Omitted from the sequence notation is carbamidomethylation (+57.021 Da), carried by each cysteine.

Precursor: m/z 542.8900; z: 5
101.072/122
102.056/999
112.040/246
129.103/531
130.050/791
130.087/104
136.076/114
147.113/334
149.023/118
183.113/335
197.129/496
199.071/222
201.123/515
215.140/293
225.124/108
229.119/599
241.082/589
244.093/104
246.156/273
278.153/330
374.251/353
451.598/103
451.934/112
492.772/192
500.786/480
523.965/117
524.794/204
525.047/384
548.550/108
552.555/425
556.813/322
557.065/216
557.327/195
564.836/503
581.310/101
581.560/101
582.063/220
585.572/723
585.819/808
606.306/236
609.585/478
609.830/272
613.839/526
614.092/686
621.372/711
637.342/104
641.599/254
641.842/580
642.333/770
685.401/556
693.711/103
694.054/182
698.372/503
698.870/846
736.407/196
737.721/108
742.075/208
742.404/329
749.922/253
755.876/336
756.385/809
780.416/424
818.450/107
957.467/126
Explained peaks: y1 +K at 147.11, y3 +AR at 374.25, y8++ at 500.79, y9++ +K at 564.84, y10++ +L at 621.37, y11++ +Q at 685.40, y12++ +E at 749.92, y13+++ +A at 523.97, y18+++ at 742.08, y19+++ +D at 780.42, b1 +[Acetyl]-S at 130.05, y1-H2O at 129.10, y1-NH3 at 130.09, b2-H2O at 241.08, a1 at 102.06, Q immonium at 101.07, y18+++ 13C at 742.40
What it could be:
#1 [Acetyl]-SELDQLRQEAEQLKNQIRDARK, 99%
PTMs: acetylation on the N-terminus | Chemical formula: C112H192N38O40 | Calculated monoisotopic mass: 2709.4158 Da | Intensity explained: 33% | Protein's organism: Homo sapiens | Order not fixed by the main ion series: E2-L3, Q5-E9, N15-D19, A20-R21

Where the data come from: Species sampled: Homo sapiens. Digested with trypsin. Peptides were fragmented with HCD.